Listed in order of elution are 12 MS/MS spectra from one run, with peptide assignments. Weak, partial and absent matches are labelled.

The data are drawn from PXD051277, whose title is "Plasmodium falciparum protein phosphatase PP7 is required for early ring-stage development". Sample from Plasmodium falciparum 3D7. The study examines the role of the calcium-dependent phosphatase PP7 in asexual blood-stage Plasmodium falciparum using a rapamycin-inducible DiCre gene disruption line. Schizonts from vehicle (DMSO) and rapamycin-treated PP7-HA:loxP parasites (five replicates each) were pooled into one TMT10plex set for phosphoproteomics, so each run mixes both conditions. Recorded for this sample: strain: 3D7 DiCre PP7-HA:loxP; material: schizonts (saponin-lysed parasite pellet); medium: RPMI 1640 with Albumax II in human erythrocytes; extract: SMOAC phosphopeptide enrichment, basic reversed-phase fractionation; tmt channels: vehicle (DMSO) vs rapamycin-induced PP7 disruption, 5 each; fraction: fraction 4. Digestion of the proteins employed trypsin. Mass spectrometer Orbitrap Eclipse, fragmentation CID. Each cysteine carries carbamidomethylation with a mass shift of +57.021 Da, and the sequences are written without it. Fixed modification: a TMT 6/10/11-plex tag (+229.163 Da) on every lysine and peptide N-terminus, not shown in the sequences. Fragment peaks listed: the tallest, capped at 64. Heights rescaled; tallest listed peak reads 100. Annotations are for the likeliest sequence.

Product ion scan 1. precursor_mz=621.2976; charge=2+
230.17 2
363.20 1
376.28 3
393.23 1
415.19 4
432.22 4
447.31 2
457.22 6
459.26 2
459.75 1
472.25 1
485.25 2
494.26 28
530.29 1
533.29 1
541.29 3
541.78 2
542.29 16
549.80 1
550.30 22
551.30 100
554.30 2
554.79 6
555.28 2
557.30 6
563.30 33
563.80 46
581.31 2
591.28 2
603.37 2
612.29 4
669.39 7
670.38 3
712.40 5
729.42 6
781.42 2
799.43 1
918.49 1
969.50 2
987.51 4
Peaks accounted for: 393.23 b1, 712.40 b3, 799.43 b4, 432.22 y4-H3PO4, 781.42 b4-H2O, 969.50 b6-H3PO4, 485.25 b6-H3PO4^2, 612.29 prec-H2O^2, 230.17 whole tag
Best hit: YYRSTS[+79.9663]R (confidence 0.45); else YYRS[+79.9663]TSR (confidence 0.35); else YYRST[+79.9663]SR (confidence 0.10)
Same sequence; the site is what is uncertain.

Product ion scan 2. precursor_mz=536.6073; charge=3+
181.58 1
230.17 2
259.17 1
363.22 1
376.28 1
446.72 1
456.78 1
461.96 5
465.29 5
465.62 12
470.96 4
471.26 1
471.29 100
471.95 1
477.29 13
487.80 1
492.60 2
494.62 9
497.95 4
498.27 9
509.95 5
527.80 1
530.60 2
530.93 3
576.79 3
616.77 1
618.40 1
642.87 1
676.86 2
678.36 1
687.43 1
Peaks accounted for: 376.28 y1, 618.40 y3, 471.26 y5^2, 616.77 b7^2, 687.43 y4-H3PO4, 363.22 b4-H3PO4^2, 446.72 b5-H3PO4^2, 530.60 prec-H2O^3, 530.93 prec-NH3^3, 230.17 whole tag
Best hit: NRS[+79.9663]RS[+79.9663]LEK (confidence 0.90)
Mass error: +0.1 ppm
Residues whose order the peaks leave open: N1-S3, R4-S5, L6-E7

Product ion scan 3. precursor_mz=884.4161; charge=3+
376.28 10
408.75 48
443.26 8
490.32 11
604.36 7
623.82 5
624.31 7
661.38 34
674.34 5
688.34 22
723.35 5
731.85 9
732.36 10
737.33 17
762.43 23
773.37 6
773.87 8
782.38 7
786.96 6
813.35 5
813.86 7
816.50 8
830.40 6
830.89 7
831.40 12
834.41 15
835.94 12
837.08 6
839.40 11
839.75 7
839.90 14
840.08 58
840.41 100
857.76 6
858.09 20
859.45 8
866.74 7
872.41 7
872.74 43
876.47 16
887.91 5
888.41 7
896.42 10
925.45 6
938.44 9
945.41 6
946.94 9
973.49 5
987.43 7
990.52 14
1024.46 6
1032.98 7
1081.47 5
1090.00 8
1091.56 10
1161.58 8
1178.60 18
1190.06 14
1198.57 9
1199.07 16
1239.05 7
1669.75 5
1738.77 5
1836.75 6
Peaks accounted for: 376.28 y1, 490.32 y2, 604.36 y3, 661.38 y4, 762.43 y5, 876.47 y6, 990.52 y7, 1091.56 y8, 1178.60 y9, 816.50 b3, 408.75 b3^2, 737.33 b8^2, 945.41 b12^2, 1081.47 b15^2, 859.45 y6-NH3, 973.49 y7-NH3, 1161.58 y9-NH3, 443.26 b4-H3PO4^2, 623.82 b7-H3PO4^2, 688.34 b8-H3PO4^2, 731.85 b9-H3PO4^2, 782.38 b10-H3PO4^2, 839.40 b11-H3PO4^2, 896.42 b12-H3PO4^2, 946.94 b13-H3PO4^2, 987.43 b13-NH3^2, 624.31 b7-H3PO4^2 isotope, 732.36 b9-H3PO4^2 isotope, 839.90 b11-H3PO4^2 isotope
Best hit: KNDS[+79.9663]SCNESTNNTGNNK (confidence 0.90); else KNDSS[+79.9663]CNESTNNTGNNK (confidence 0.10)
Same sequence; the site is what is uncertain.
Mass error: +0.1 ppm
Residues whose order the peaks leave open: K1-D3, S4-E8

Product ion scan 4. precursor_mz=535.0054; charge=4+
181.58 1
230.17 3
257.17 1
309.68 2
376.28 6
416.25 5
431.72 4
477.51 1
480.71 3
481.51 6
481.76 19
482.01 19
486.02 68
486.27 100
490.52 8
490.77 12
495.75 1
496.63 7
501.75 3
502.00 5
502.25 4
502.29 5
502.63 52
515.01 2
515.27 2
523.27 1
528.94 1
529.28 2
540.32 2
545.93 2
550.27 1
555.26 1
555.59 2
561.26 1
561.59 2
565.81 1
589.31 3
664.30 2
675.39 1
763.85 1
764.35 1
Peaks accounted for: 376.28 y1, 257.17 y2^2, 589.31 y7^2, 480.71 b5^2, 540.32 y7-H3PO4^2, 309.68 b3-H3PO4^2, 431.72 b5-H3PO4^2, 763.85 b10-H3PO4^2, 230.17 whole tag, 764.35 b10-H3PO4^2 isotope
Best hit: RYS[+79.9663]EDS[+79.9663]RINNHK (confidence 0.90)
Mass error: +0.2 ppm
Residues whose order the peaks leave open: R1-D5, S6-N10

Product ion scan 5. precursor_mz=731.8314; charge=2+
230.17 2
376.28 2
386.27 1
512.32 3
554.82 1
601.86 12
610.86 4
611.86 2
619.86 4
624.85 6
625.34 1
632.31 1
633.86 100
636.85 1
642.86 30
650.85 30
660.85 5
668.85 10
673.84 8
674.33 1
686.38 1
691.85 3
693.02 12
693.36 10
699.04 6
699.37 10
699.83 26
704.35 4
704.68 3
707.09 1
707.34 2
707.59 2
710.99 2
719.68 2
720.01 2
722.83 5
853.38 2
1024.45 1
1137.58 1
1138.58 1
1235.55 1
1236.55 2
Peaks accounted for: 376.28 y1, 686.38 y3, 853.38 y4, 386.27 b1, 512.32 b3-H3PO4, 699.83 prec-CH4SO^2, 722.83 prec-H2O^2, 230.17 whole tag
Best hit: RGS[+79.9663]S[+79.9663]YM[+15.9949]K (confidence 0.85)
Mass error: -0.8 ppm
Residues whose order the peaks leave open: G2-S3, Y5-M6

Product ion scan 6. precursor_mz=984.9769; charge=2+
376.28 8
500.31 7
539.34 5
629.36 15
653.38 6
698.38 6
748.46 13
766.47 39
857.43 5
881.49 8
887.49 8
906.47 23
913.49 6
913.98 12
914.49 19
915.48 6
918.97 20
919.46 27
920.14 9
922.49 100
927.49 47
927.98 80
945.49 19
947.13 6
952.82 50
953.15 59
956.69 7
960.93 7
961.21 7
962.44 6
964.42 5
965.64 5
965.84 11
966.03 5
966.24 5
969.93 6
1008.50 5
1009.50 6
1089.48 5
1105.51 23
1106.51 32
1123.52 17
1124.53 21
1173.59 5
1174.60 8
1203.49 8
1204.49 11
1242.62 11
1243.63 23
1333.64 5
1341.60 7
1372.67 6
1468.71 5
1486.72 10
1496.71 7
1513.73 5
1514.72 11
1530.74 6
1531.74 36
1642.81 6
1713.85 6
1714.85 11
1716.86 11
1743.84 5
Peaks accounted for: 376.28 y1, 539.34 y2, 653.38 y3, 766.47 y4, 881.49 y5, 1173.59 y7, 500.31 b2, 629.36 b3, 1203.49 b7, 748.46 y4-H2O, 1242.62 y8-H3PO4, 698.38 b4-H3PO4, 1105.51 b7-H3PO4, 1106.51 b7-H3PO4 isotope, 1204.49 b7 isotope
Best hit: RNES[+79.9663]YEDINYK (confidence 0.90)
Mass error: -0.2 ppm
Residues whose order the peaks leave open: R1-N2, Y5-E6

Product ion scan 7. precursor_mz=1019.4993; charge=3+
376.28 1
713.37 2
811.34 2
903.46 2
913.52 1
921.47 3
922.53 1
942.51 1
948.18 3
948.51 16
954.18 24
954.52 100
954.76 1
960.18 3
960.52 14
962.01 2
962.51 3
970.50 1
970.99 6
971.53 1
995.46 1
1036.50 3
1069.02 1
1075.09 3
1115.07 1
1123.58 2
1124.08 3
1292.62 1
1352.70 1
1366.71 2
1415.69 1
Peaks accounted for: 376.28 y1, 921.47 y6, 1036.50 y7, 1123.58 y13^2, 811.34 b5, 903.46 y6-H2O, 1115.07 y13-NH3^2, 713.37 b5-H3PO4, 962.01 b11-H3PO4^2, 962.51 b11-H3PO4^2 isotope, 1124.08 y13^2 isotope
Best hit: S[+79.9663]LGEDNKS[+79.9663]VKDDESEAEK (confidence 0.60)

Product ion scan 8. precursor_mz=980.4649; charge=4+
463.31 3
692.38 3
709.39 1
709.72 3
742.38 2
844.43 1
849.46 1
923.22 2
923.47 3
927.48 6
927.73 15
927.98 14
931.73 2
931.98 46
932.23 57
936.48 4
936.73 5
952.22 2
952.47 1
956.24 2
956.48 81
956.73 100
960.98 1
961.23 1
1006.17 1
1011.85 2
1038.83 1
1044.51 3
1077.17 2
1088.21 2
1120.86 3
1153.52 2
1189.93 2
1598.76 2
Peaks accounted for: 463.31 y2, 692.38 y4, 844.43 b5
Best hit: IENEELNNVES[+79.9663]DKYKS[+79.9663]ENEDNDSK (confidence 0.50)

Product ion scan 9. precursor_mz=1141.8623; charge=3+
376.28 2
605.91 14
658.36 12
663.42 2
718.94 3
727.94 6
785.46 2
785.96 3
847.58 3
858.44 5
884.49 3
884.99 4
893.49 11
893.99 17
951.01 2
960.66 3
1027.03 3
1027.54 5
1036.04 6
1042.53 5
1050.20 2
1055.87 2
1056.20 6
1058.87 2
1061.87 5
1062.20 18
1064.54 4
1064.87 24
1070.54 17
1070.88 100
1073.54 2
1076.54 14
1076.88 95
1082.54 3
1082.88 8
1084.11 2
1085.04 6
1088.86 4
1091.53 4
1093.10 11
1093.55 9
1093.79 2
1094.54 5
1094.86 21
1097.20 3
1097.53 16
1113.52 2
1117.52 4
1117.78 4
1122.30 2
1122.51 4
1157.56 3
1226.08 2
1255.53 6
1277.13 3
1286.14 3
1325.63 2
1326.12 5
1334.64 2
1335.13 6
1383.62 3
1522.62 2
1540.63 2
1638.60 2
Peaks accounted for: 376.28 y1, 847.58 y3, 960.66 y4, 605.91 y6^2, 663.42 y7^2, 727.94 y8^2, 785.46 y9^2, 893.49 y11^2, 951.01 y12^2, 1085.04 y14^2, 1383.62 y19^2, 658.36 b4, 858.44 b6, 1255.53 b9, 1638.60 b12, 718.94 y8-H2O^2, 884.49 y11-H2O^2, 1036.04 y14-H3PO4^2, 1093.55 y15-H3PO4^2, 1334.64 y19-H3PO4^2, 1042.53 b8-H3PO4, 1157.56 b9-H3PO4, 1540.63 b12-H3PO4, 785.96 y9^2 isotope, 884.99 y11-H2O^2 isotope, 893.99 y11^2 isotope, 1335.13 y19-H3PO4^2 isotope
Best hit: ELADAETT[+79.9663]DTS[+79.9663]DSEDEDHIINKK (confidence 0.35); else ELADAET[+79.9663]TDTS[+79.9663]DSEDEDHIINKK (confidence 0.35); else ELADAETT[+79.9663]DT[+79.9663]SDSEDEDHIINKK (confidence 0.15); else ELADAET[+79.9663]TDT[+79.9663]SDSEDEDHIINKK (confidence 0.10)
Same sequence; the site is what is uncertain.

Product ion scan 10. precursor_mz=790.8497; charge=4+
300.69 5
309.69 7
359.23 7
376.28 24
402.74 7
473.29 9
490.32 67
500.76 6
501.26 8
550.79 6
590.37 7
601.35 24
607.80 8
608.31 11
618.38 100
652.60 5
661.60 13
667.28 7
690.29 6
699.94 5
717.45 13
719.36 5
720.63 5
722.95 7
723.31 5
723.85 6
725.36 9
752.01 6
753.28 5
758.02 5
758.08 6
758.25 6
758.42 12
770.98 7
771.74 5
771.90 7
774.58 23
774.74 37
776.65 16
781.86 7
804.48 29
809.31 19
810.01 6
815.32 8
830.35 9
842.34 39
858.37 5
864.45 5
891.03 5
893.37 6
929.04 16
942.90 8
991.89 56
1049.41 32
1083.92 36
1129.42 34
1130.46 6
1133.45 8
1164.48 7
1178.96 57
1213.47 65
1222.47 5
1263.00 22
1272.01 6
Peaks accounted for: 376.28 y1, 490.32 y2, 618.38 y3, 309.69 y3^2, 717.45 y4, 359.23 y4^2, 804.48 y5, 402.74 y5^2, 500.76 b6^2, 607.80 b8^2, 830.35 b11^2, 991.89 b14^2, 1049.41 b15^2, 1129.42 b16^2, 1178.96 b17^2, 1222.47 b18^2, 1272.01 b19^2, 473.29 y2-NH3, 601.35 y3-NH3, 723.85 b10-H3PO4^2, 893.37 b13-H3PO4^2, 942.90 b14-H3PO4^2, 1213.47 b18-H2O^2, 1263.00 b19-H2O^2, 608.31 b8^2 isotope
Best hit: LYNNEHVDS[+79.9663]YDS[+79.9663]GVDCVSVQNK (confidence 0.95)
Mass error: +1.1 ppm
Residues whose order the peaks leave open: L1-H6, V7-D8, S9-D11, S12-V14

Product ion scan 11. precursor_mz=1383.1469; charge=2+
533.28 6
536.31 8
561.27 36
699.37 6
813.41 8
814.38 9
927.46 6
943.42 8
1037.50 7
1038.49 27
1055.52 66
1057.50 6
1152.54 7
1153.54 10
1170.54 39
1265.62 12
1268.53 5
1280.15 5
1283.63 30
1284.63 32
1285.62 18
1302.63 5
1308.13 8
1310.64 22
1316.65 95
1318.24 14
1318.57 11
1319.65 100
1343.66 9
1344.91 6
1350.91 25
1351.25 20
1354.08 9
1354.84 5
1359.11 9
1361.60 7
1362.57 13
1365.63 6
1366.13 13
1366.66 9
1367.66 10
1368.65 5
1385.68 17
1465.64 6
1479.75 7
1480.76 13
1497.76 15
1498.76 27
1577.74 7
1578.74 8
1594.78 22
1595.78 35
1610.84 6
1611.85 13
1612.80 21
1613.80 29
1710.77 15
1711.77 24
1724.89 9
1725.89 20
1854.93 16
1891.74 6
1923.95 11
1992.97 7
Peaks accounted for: 536.31 y2, 699.37 y3, 813.41 y4, 927.46 y5, 1055.52 y6, 1170.54 y7, 1283.63 y8, 1497.76 y10, 1610.84 y11, 1724.89 y12, 561.27 b3, 1268.53 b9, 1710.77 b13, 1038.49 y6-NH3, 1152.54 y7-H2O, 1265.62 y8-H2O, 1366.66 y9-H2O, 1479.75 y10-H2O, 814.38 b6-H3PO4, 943.42 b7-H3PO4, 1465.64 b11-NH3, 1577.74 b12-H2O, 1612.80 b13-H3PO4, 533.28 a3, 1153.54 y7-H2O isotope, 1284.63 y8 isotope, 1367.66 y9-H2O isotope, 1498.76 y10 isotope, 1578.74 b12-H2O isotope, 1613.80 b13-H3PO4 isotope, 1711.77 b13 isotope
Best hit: DSEPSS[+79.9663]ENLLTLDQNNYCK (confidence 0.50); else DSEPS[+79.9663]SENLLTLDQNNYCK (confidence 0.45)
Same sequence; the site is what is uncertain.

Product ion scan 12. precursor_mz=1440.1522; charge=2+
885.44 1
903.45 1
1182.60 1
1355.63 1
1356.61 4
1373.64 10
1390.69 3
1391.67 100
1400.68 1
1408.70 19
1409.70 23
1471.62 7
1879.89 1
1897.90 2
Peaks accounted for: 1182.60 y8, 1408.70 y10, 1471.62 b10, 1390.69 y10-H2O, 1391.67 y10-NH3, 1879.89 y14-NH3, 885.44 b6-H3PO4, 1373.64 b10-H3PO4, 1409.70 y10 isotope
Best hit: S[+79.9663]NSRNDEMLDPEASFWGEEK (confidence 0.30); else SNS[+79.9663]RNDEMLDPEASFWGEEK (confidence 0.30)
Same sequence; the site is what is uncertain.